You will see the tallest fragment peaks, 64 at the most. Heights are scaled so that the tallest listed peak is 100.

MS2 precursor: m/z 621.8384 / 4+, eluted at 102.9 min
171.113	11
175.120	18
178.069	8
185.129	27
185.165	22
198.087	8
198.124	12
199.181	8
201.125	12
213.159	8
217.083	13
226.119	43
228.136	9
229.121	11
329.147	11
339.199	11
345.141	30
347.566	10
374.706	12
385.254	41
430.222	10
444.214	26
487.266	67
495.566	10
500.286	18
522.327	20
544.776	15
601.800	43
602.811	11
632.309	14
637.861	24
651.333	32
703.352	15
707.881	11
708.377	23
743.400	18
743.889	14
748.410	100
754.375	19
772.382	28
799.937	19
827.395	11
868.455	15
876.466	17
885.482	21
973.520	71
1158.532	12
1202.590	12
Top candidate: no reliable match

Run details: The origin of the sample is Mus musculus. Sample details: material: brain tryptic digest; dose: 100 ng peptide injected. The proteins had been digested by trypsin. Instrument = Q Exactive; fragmentation = HCD.